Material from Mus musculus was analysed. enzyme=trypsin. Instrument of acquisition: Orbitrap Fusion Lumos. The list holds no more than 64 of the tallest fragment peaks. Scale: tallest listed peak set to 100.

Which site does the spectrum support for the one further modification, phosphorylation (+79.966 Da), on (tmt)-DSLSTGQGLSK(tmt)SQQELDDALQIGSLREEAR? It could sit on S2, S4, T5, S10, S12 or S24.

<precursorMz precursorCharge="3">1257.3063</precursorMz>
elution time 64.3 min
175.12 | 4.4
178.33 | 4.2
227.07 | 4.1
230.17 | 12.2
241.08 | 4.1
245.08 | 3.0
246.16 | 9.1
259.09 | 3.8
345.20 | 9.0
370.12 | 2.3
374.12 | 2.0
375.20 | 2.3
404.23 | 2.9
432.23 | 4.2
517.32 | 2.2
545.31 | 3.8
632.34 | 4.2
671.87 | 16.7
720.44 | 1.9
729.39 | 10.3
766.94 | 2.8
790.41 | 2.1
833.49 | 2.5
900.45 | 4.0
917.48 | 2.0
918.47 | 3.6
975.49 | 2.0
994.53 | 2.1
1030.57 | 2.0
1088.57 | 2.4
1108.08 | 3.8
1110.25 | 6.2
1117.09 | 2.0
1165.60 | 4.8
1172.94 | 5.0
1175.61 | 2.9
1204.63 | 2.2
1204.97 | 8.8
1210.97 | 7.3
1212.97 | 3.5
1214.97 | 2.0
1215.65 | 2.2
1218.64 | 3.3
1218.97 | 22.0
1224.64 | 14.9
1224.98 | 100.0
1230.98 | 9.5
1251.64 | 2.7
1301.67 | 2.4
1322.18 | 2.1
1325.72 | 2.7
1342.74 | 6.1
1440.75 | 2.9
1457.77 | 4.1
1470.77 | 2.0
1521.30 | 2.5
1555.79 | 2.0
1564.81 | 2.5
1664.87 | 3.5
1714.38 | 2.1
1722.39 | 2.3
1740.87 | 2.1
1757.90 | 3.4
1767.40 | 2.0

S12 fits b11^2 at 766.94 and b10 at 1175.61; the alternative, S10, fails to. The modification must be on S12, not on T5, to fit b11^2 at 766.94, b7 at 918.47 and b10 at 1175.61. b4 at 632.34, b7 at 918.47 and b10 at 1175.61 can be explained by S12 but not by S4. With the modification at S12, the peptide reads (tmt)-DSLSTGQGLSK(tmt)S(ph)QQELDDALQIGSLREEAR.

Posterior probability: 98%
Marked peaks: y1 at 175.12 | y2 at 246.16 | y3 at 375.20 | y8 at 917.48 | y9 at 1030.57 | y12 at 1342.74 | y12^2 at 671.87 | y13 at 1457.77 | y13^2 at 729.39 | b1 at 345.20 | b2 at 432.23 | b3 at 545.31 | b4 at 632.34 | b6 at 790.41 | b7 at 918.47 | b8 at 975.49 | b9 at 1088.57 | b10 at 1175.61 | b11^2 at 766.94 | b25^2 at 1555.79 | y12-NH3 at 1325.72 | y13-NH3 at 1440.75 | b7-H2O at 900.45 | b17-H3PO4^2 at 1108.08 | b18-H3PO4^2 at 1165.60 | a2 at 404.23 | a3 at 517.32 | p-H3PO4^3 at 1224.64 | p-NH3^3 at 1251.64 | cleaved tag at 230.17